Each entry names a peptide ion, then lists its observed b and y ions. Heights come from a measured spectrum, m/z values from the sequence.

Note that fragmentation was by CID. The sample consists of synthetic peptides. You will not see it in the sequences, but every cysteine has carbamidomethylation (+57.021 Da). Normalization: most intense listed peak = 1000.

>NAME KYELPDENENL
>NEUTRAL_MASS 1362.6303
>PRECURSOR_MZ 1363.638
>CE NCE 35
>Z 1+
#mz  Abundance  Ion
421.21  20  b3
489.23  20  y4
534.29  70  b4
618.27  30  y5
631.34  30  b5
746.37  430  b6
830.35  1000  y7
875.41  260  b7
943.44  450  y8
989.46  140  b8
1072.48  70  y9
1118.50  460  b9
1232.54  380  b10
1235.54  150  y10

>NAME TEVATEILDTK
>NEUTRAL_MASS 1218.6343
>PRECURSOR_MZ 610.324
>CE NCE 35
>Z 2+
#mz  Abundance  Ion
231.10  420  b2
248.16  110  y2
330.17  240  b3
363.19  310  y3
401.20  120  b4
476.27  180  y4
495.28  70  y9++
502.25  60  b5
589.36  140  y5
631.29  60  b6
718.40  210  y6
744.38  110  b7
819.45  450  y7
857.46  210  b8
890.48  710  y8
972.49  140  b9
989.55  1000  y9
1073.54  30  b10

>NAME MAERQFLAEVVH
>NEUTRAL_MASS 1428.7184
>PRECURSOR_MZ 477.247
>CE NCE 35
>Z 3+
#mz  Abundance  Ion
156.08  70  y1
203.08  40  b2
255.15  40  y2
277.65  60  y5++
308.65  20  b5++
332.13  10  b3
334.19  60  y6++
354.21  70  y3
382.18  200  b6++
407.73  20  y7++
438.72  350  b7++
483.26  90  y4
488.23  20  b4
538.76  70  b9++
549.81  40  y9++
554.29  1000  y5
588.30  60  b10++
614.33  340  y10++
616.29  50  b5
637.83  10  b11++
649.85  850  y11++
667.38  160  y6
763.36  160  b6
814.45  20  y7
876.44  50  b7
947.48  10  b8